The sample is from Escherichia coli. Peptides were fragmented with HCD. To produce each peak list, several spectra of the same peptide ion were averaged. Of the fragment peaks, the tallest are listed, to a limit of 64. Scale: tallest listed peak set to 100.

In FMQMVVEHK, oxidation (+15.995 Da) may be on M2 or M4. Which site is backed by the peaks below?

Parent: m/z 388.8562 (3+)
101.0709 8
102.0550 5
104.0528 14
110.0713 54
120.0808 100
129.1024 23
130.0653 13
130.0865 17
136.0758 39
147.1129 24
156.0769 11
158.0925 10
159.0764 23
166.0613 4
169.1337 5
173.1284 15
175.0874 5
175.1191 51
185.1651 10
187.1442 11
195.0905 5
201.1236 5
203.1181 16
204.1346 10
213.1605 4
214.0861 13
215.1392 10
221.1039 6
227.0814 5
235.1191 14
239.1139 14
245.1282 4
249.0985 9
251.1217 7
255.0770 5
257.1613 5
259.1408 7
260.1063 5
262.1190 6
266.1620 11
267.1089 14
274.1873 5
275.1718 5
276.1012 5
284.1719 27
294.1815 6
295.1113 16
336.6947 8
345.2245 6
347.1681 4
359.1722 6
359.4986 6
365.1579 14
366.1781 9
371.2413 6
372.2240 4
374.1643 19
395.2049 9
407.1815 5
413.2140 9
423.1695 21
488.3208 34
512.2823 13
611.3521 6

M2 carries the modification: FM(+15.99)QMVVEHK. Modification at M2 explains b2 at 295.1113 and b3 at 423.1695; modification at M4 does not.

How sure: good
Alternative assignments: FMQM(+15.99)VVEHK (speculative)
Ions assigned (top candidate): 147.11 = y1 | 284.17 = y2 | 413.21 = y3 | 512.28 = y4 | 611.35 = y5 | 295.11 = b2 | 423.17 = b3 | 129.10 = y1-H2O | 130.09 = y1-NH3 | 266.16 = y2-H2O | 395.20 = y3-H2O | 359.17 = b3-CH4SO | 366.18 = VEH internal | 101.07 = Q immonium | 102.06 = E immonium | 104.05 = M immonium | 110.07 = H immonium | 120.08 = F immonium